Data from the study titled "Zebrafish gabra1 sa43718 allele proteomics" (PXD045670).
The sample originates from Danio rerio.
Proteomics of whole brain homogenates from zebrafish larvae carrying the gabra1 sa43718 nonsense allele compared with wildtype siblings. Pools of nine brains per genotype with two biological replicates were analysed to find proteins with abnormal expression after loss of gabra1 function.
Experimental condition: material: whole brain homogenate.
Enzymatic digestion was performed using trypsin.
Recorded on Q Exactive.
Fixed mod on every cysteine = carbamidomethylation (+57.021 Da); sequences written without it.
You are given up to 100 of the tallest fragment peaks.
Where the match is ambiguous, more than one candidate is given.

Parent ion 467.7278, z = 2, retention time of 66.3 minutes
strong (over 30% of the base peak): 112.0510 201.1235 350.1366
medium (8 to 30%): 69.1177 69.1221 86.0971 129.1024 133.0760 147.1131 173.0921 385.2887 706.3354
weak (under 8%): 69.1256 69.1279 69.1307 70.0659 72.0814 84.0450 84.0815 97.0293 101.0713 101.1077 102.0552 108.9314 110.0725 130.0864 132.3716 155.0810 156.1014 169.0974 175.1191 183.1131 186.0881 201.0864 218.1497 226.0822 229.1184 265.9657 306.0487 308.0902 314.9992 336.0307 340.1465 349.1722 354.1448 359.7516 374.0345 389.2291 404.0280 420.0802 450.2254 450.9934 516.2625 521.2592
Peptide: DIGQATSDK - confident, 99%
Modifications: none
Precursor error: +0.8 ppm
Bond coverage: 5 of 8
Measured neutral mass: 933.441 Da
Marked peaks: 147.1131 = y1, 349.1722 = y3, 450.2254 = y4, 521.2592 = y5, 706.3354 = y7, 229.1184 = b2, 129.1024 = y1-H2O, 130.0864 = y1-NH3, 201.1235 = a2, 84.0450 = Imm-Q-NH3, 84.0815 = Imm-K-NH3, 86.0971 = Imm-L/I, 101.0713 = Imm-Q, 101.1077 = Imm-K